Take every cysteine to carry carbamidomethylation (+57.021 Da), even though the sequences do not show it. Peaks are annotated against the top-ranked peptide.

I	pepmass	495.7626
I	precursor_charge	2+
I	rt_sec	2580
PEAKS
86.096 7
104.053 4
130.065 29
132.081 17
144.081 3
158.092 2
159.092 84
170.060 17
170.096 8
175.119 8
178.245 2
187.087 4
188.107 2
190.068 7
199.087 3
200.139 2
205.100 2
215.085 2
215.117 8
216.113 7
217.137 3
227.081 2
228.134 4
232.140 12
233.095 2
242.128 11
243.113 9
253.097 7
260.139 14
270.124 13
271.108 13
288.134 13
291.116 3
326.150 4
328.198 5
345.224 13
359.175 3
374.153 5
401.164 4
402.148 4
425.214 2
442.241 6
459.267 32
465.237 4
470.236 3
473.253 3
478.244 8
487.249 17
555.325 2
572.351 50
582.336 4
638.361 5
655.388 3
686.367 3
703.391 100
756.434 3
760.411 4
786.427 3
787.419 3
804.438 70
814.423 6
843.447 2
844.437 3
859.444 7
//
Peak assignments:
175.12  y1
232.14  y2
345.22  y3
459.27  y4
572.35  y5
703.39  y6
804.44  y7
288.13  b2
158.09  y1-NH3
328.20  y3-NH3
442.24  y4-NH3
555.33  y5-NH3
686.37  y6-NH3
786.43  y7-H2O
787.42  y7-NH3
270.12  b2-H2O
401.16  b3-H2O
260.14  a2
487.25  precursor-NH3++
200.14  LN-CO internal
205.10  TM-CO internal
215.09  TM-H2O internal
228.13  LN internal
233.10  TM internal
359.18  MLN internal
86.10  immonium L/I
104.05  immonium M
159.09  immonium W
Suggested sequence: WTMLNLGR (prob. 99%)
PTMs: none; Formula: C44H71N13O11S; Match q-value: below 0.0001; Observed mass: 989.511 Da; Residues whose order the peaks leave open: none

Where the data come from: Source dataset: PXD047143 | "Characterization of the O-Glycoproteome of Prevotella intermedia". Biological source: Prevotella intermedia ATCC 25611 = DSM 20706. Sample details: strain: ATCC 25611. Protein cleavage by trypsin. MS instrument: Orbitrap Fusion Lumos.